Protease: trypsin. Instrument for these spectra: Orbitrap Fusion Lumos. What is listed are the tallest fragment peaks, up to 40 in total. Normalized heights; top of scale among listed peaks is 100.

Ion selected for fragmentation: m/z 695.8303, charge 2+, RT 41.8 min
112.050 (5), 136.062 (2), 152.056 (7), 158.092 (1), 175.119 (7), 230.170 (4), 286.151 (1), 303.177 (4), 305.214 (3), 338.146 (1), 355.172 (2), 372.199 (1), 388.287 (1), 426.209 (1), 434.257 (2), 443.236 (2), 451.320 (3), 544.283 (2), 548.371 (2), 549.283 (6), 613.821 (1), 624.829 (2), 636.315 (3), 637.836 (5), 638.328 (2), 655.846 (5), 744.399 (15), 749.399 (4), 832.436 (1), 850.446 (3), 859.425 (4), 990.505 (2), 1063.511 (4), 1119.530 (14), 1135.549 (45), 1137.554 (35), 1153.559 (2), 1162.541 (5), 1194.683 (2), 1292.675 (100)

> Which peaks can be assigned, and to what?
[(175.119, "y1 +R"), (303.177, "y2 +Q"), (434.257, "b1 +(+304.21)-E"), (549.283, "b2 +D"), (636.315, "b3 +S"), (749.399, "b4 +L"), (850.446, "b5 +T"), (158.092, "y1-NH3"), (286.151, "y2-NH3"), (372.199, "y3-H3PO4"), (443.236, "y4-H3PO4"), (544.283, "y5-H3PO4"), (744.399, "y7-H3PO4"), (859.425, "y8-H3PO4"), (832.436, "b5-H2O"), (990.505, "b7-H3PO4"), (305.214, "intact tag")]

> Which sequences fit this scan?
* (+304.21)-EDSLTAS(+79.97)QR | almost certain, 99%

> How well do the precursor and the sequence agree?
Against the calculated m/z of 695.8304, the error is -0.1 ppm.